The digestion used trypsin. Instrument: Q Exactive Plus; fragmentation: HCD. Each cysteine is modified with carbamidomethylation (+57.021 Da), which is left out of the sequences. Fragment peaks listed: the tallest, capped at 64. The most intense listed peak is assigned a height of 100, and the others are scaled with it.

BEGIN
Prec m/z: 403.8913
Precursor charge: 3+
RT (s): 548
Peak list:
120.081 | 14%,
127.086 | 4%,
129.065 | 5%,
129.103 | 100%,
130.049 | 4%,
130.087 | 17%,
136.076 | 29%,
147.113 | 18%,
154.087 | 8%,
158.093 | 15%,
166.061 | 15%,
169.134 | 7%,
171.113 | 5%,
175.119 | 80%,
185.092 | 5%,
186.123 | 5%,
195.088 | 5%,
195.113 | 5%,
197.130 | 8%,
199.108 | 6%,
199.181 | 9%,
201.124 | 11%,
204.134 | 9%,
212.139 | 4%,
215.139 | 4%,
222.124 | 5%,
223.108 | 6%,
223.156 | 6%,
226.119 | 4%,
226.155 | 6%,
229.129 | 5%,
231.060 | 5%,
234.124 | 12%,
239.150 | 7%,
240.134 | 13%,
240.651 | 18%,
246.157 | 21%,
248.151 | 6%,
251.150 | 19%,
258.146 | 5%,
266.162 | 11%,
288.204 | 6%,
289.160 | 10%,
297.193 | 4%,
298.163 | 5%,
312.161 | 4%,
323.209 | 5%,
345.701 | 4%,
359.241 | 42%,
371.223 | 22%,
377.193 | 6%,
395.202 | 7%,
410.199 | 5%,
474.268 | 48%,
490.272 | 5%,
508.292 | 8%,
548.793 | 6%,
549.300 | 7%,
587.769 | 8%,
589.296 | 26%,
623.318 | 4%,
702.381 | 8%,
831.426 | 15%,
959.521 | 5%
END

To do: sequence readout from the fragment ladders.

Charge 3+ and m/z 403.8913 put the neutral mass of the precursor at 1208.652 Da.

y series, read from the C-terminus, beginning at water plus a proton (19.018):
y1 175.119: +156.101 = R
y2 246.157: +71.038 = A
y3 359.241: +113.084 = L/I
y4 474.268: +115.027 = D
y5 589.296: +115.028 = possibly D
y6 702.381: +113.085 = L/I
y7 831.426: +129.045 = E
y8 959.521: +128.095 = K
Delta mass, final y ion to intact peptide (MH+): 250.14 = a gap that could be H + L/I

b ions: N-terminus first, starting mass one proton (1.007):
b2 251.150: +250.143 = a gap that could be H + L/I
b4 508.292: +257.142 = a gap that could be E + K, or R + T

Combined: (250.143 Da)KEL(115.028 Da)DLAR. These steps give only the mass of each gap. Any L could be I.

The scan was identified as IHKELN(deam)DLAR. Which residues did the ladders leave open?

250.143: IH, 250.143 by calculation
115.028: N(deam), 115.027 by calculation
Peptide mass: 1208.651 Da (calculated).

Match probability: 99%
Assigned peaks:
ion	m/z
y1	175.119
y2	246.157
y3	359.241
y4	474.268
y5	589.296
y6	702.381
y7	831.426
y8	959.521
y9++	548.793
b2	251.150
b4	508.292
y1-NH3	158.093
y2-NH3	229.129
a2	223.156
internal-HKE-H2O	377.193
internal-HKE	395.202